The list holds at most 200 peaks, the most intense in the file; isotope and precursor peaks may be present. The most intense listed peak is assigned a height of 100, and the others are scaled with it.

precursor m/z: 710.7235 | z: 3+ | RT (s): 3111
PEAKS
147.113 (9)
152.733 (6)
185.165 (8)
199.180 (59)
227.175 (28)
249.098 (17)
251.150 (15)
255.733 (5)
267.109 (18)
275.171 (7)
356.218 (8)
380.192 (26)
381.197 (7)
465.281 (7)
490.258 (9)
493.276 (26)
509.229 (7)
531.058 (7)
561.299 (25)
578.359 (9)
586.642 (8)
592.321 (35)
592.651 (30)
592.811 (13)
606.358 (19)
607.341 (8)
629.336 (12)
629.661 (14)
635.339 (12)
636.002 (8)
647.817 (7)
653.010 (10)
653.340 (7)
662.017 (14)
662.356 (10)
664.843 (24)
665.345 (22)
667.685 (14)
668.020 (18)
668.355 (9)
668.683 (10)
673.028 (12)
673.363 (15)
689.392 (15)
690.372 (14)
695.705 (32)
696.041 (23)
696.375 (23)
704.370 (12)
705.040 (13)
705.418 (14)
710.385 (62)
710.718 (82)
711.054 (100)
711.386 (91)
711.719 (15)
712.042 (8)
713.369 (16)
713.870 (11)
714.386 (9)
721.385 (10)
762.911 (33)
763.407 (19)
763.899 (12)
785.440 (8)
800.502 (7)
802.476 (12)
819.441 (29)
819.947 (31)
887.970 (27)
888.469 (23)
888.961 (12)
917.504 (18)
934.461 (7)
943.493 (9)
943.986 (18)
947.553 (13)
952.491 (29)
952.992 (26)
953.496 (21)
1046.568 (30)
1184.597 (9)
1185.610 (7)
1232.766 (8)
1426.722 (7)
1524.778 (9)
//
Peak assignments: 147.113 y1+, 199.180 a2+, 227.175 b2+, 249.098 int. EH-H2O, 251.150 int. HI, 267.109 int. EH, 275.171 y2+, 356.218 b3+, 380.192 int. IEH, 381.197 int. IEH M+1, 465.281 b8-H2O++, 490.258 y4+, 493.276 b4+, 561.299 y5+, 592.321 y15+++, 592.651 y15+++ M+1, 606.358 b5+, 607.341 b10++, 647.817 y11-H2O++, 664.843 b11++, 665.345 b11++ M+1, 673.028 y17+++, 673.363 y17+++ M+1, 689.392 y6+, 704.370 y12-H2O++, 705.040 p-NH3+++, 705.418 b6+, 710.718 p+++, 711.054 p+++ M+1, 711.386 p+++ M+2, 711.719 p+++ M+3, 713.369 y12++, 713.870 y12++ M+1, 721.385 b12++, 762.911 y13++, 763.407 y13++ M+1, 785.440 b13++, 800.502 b7-H2O+, 802.476 y7+, 819.441 y14++, 819.947 y14++ M+1, 887.970 y15++, 888.469 y15++ M+1, 917.504 y8+, 943.493 y16-H2O++, 943.986 y16-NH3++, 947.553 b8+, 952.491 y16++, 952.992 y16++ M+1, 953.496 y16++ M+2, 1524.778 y13+
What it could be:
- IIEHIVLEHEDIKATNQK [very strong, 99%]
Chemical formula: C94H156N26O30 | Monoisotopic mass: 2129.1481 Da | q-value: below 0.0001 | From protein: non-reducing end alpha-L-arabinofuranosidase (BATR1942_12120, A0ABN3ZCB6) | Measured neutral mass: 2129.149 Da | Residues the ladder does not order: L7-E8, H9-E10, T15-N16

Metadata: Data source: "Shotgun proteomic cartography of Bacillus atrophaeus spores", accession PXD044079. Sample origin: Bacillus atrophaeus ATCC 9372. The sample: strain: ATCC 9372; material: spores; extract: SDS-PAGE single band, trypsin digest. The enzyme used for digestion was trypsin. Mass spectrometer used: Q Exactive HF.